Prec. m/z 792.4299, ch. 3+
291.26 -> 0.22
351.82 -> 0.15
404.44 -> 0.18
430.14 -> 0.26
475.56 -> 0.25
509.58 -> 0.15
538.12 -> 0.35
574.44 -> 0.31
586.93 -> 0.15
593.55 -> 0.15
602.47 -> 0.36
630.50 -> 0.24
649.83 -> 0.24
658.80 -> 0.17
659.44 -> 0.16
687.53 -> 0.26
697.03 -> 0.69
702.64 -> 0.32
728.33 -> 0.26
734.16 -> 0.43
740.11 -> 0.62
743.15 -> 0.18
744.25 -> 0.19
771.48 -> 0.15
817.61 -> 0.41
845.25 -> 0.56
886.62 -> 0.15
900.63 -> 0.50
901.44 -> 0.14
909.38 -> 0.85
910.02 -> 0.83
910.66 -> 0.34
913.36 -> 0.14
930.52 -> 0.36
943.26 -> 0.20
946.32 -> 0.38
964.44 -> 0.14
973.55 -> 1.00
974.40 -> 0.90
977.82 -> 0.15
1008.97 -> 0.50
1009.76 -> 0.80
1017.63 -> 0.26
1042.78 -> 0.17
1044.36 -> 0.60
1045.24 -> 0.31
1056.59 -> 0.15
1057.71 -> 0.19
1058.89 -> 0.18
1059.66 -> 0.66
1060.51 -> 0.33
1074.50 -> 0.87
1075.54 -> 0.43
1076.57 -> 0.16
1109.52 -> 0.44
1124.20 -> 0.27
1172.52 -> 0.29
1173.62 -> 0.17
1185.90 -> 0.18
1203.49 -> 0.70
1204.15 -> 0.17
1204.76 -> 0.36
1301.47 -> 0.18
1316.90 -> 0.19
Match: SAEAAKETTGLIEGSIDKVAIGSK, probability 99%
Mods: none
Theoretical neutral mass: 2374.2591 Da
Error: +3.7 ppm
Explained intensity: 54%
Observed mass: 2374.268 Da
What each peak is: {"291.26": "y3", "574.44": "y6", "702.64": "y7", "351.82": "y7++", "817.61": "y8", "930.52": "y9", "1017.63": "y10", "1074.50": "y11", "1203.49": "y12", "602.47": "y12++", "658.80": "y13++", "744.25": "y15++", "845.25": "y17++", "909.38": "y18++", "973.55": "y19++", "1008.97": "y20++", "1044.36": "y21++", "697.03": "y21+++", "1109.52": "y22++", "430.14": "b5", "946.32": "b10", "1059.66": "b11", "1172.52": "b12", "586.93": "b12++", "1301.47": "b13", "1056.59": "y11-H2O", "1060.51": "b11 iso1", "1075.54": "y11 iso1", "1173.62": "b12 iso1"}

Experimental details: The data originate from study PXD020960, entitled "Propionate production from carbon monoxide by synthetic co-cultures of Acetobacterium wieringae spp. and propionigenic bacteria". The study covers Acetobacterium wieringae and Anaerotignum neopropionicum DSM 3847. Sample conditions: strain: Acetobacterium wieringae strain JM + Anaerotignum neopropionicum DSM 3847; material: cell pellet; treatment: carbon monoxide with 20 mM acetate; medium: basal medium with 1 mM formate, 0.1 g/L yeast extract, 20 mM acetate, CO/N2/CO2 (50:30:20) headspace; time: day 4; extract: SDS lysate, in-gel trypsin digest; fraction: gel slice 1. Protease used: trypsin. Peptides were fragmented with CID and the spectra were recorded on LTQ Orbitrap. MS2 resolution: low (0.5 m/z tolerance).